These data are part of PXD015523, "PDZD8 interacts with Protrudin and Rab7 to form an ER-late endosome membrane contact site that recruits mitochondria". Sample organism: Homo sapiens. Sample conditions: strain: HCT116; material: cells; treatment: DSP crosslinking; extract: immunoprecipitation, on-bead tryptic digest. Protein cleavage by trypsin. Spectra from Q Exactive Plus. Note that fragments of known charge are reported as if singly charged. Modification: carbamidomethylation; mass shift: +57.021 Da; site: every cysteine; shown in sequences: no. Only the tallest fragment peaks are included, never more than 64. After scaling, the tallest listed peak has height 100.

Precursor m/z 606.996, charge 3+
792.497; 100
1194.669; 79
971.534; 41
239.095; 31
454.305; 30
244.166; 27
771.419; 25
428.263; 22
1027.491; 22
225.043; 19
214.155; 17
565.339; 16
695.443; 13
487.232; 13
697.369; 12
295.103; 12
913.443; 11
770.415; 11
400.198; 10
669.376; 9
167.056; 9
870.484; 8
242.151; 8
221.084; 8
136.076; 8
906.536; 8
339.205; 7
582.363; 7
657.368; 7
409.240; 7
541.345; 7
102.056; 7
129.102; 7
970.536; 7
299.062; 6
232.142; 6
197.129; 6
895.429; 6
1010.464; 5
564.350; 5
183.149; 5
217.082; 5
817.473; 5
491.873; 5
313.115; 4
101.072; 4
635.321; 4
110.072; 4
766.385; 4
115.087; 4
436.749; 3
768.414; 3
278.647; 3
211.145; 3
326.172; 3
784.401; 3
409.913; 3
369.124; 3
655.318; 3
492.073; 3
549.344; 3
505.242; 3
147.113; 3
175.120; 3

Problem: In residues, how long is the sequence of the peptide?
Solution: Length: 16 residues.

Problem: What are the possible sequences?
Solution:
#1 VYHSPISENPLQPLPK	very strong, 99%

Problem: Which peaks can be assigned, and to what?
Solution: y(1) (147.113) | y(2) (244.166) | y(4) (454.305) | y(5) (582.363) | y(6) (695.443) | y(7) (792.497) | y(8) (906.536) | b(3) (400.198) | b(4) (487.232) | b(6) (697.369) | b(7) (784.401) | b(8) (913.443) | b(9) (1027.491) | y(1)-H2O (129.102) | y(5)-NH3 (565.339) | y(14)-NH3++ (770.415) | b(7)-H2O (766.385) | b(8)-H2O (895.429) | b(9)-NH3 (1010.464) | b(9)-H2O++ (505.242) | a(6) (669.376) | int PI-CO (183.149) | int PI (211.145) | int LQ-CO (214.155) | int SE (217.082) | int LQ (242.151) | int PLQ (339.205) | int PLQPL (549.344) | immonium Q (101.072) | immonium E (102.056) | immonium H (110.072) | immonium Y (136.076)

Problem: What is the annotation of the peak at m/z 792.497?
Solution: At m/z 792.497 the ion is y(7), which denotes the last 7 residues (PLQPLPK), charge 1+.